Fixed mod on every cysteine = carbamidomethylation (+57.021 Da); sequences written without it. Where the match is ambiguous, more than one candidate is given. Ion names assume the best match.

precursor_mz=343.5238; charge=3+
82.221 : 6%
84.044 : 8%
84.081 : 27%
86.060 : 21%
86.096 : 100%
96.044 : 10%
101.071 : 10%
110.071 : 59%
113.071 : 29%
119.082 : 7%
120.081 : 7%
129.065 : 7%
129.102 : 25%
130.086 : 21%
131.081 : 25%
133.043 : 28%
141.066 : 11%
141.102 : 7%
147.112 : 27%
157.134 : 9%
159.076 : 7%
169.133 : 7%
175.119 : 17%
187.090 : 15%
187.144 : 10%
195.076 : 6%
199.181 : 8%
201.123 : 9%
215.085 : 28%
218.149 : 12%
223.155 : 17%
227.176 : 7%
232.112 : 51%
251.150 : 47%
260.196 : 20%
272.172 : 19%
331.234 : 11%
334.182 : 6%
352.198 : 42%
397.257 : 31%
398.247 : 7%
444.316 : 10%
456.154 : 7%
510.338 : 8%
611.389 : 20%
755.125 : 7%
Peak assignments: 84.081 = immonium K-17; 86.096 = immonium L/I; 110.071 = immonium H; 129.102 = y1-18; 130.086 = y1-17; 131.081 = a2; 133.043 = immonium C(cam); 141.066 = b2-18; 147.112 = y1; 159.076 = b2; 260.196 = y2; 352.198 = int TLH; 397.257 = y3; 510.338 = y4; 611.389 = y5
Match: GTCVTLHLK
Estimated probability: 0.99
Close rivals: none
Theoretical neutral mass: 1027.5485 Da
Mass error: +1.1 ppm
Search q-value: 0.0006
Protein: Heat shock protein 90, putative (TGME49_244560, A0A125YHZ8)
Measured neutral mass: 1027.550 Da
Order not shown by the fragments: G1-T2, C3-V4

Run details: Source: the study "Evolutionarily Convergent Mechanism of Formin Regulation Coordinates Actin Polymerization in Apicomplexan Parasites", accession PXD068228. The sample was prepared from Toxoplasma gondii ME49. Recorded for this sample: strain: ME49; extract: in-gel tryptic digest. Protease: trypsin. Data acquired on Orbitrap Eclipse.